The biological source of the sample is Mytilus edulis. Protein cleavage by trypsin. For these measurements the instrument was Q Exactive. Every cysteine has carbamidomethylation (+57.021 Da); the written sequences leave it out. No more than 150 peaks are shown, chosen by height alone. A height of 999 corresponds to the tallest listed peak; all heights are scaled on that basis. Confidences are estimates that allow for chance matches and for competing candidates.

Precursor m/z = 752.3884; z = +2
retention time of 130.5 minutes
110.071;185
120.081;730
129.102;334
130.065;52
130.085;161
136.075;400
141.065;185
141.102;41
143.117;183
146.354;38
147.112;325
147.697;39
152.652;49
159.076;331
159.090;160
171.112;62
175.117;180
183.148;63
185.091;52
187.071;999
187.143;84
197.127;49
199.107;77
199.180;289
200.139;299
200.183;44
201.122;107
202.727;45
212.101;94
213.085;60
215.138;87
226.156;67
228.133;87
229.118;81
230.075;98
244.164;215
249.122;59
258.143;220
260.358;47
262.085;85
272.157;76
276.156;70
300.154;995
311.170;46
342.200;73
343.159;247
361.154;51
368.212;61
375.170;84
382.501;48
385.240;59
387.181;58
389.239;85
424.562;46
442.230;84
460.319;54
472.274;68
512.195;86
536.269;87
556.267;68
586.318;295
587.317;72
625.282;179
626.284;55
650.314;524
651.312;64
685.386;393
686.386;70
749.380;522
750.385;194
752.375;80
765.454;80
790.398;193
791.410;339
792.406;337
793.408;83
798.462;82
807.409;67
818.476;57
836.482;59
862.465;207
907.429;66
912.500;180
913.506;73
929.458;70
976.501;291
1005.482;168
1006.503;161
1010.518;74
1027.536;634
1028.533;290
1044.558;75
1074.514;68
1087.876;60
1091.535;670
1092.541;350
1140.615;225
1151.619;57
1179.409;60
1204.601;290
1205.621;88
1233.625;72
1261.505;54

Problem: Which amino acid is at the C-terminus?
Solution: The residue is lysine (K).

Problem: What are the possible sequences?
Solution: GELIDNLVNM(ox)LEK
How sure: 0.99

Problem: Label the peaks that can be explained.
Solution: 129.102 y1-H2O | 130.085 y1-NH3 | 147.112 y1 | 159.076 a2 | 187.071 b2 | 258.143 y2-H2O | 272.157 a3 | 276.156 y2 | 300.154 b3 | 342.200 LID internal | 343.159 IDN internal | 361.154 VNM(ox) internal | 375.170 NM(ox)L internal | 389.239 y3 | 442.230 DNLV internal | 472.274 y4-CH4SO | 536.269 y4 | 586.318 y5-CH4SO | 587.317 y5-CH4SO M+1 | 625.282 b6-NH3 | 626.284 b6-NH3 M+1 | 650.314 y5 | 651.312 y5 M+1 | 685.386 y6-CH4SO | 686.386 y6-CH4SO M+1 | 749.380 y6 | 750.385 y6 M+1 | 798.462 y7-CH4SO | 862.465 y7 | 976.501 y8 | 1027.536 y9-CH4SO | 1028.533 y9-CH4SO M+1 | 1074.514 y9-NH3 | 1091.535 y9 | 1092.541 y9 M+1 | 1140.615 y10-CH4SO | 1204.601 y10

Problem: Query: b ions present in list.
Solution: b2 and b3.

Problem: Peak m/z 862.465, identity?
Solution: At m/z 862.465: y7, corresponding to the last 7 residues (LVNMLEK), charge 1+.

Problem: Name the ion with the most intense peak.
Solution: m/z 187.071 is assigned as b2, that is, the first 2 residues (GE), charge 1+.